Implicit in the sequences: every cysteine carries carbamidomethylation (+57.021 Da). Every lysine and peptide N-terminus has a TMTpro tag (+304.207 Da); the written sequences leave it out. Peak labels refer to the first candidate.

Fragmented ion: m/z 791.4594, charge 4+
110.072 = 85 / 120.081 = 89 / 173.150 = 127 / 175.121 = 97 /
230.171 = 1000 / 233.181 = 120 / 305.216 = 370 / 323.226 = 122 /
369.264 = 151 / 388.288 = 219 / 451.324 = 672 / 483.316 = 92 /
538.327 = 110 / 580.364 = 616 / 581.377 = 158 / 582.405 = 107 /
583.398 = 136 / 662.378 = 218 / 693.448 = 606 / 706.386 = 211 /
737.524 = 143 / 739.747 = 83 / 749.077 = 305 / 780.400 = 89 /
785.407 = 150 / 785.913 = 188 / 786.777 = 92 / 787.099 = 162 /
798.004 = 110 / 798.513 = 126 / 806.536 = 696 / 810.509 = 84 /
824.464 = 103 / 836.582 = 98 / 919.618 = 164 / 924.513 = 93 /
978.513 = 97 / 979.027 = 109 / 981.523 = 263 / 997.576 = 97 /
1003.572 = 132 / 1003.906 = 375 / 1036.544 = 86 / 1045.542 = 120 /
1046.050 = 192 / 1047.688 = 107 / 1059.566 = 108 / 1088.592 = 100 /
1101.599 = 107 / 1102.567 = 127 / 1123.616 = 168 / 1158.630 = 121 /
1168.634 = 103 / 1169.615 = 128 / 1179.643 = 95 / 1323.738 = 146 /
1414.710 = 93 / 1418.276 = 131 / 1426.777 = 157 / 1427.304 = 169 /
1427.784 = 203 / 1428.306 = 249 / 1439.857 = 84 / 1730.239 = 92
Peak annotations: 451.324 is y1 +K, 580.364 is y2 +E, 693.448 is y3 +L, 806.536 is y4 +L, 919.618 is y5 +I, 1047.688 is y6 +Q, 798.004 is y8++ +KD, 737.524 is b1 +K, 369.264 is b1++, 836.582 is b2 +V, 483.316 is b3++ +E, 1323.738 is b6 +NED, 662.378 is b6++, 305.216 is tag ion
Suggested sequence: KVENEDMNKDQILLEK
Match probability: 90%
Modified residues: only the fixed ones
Theoretical neutral mass: 3161.8112 Da
Error: -0.9 ppm
Share of listed intensity explained: 35%
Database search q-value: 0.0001
Protein: Septin-2 (Septin2, P42208)
Protein positions: 310-325
Species: Mus musculus
Stretches of unproven order: N4-D6, M7-N8, K9-D10

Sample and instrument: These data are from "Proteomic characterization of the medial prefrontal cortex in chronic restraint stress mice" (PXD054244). The biological source of the sample is Mus musculus. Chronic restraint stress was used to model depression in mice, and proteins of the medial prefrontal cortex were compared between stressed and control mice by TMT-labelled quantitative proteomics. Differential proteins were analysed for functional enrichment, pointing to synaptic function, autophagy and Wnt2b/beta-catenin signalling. Sample details: material: medial prefrontal cortex. Protein digestion was performed with trypsin. Spectra were acquired on Orbitrap Fusion Lumos.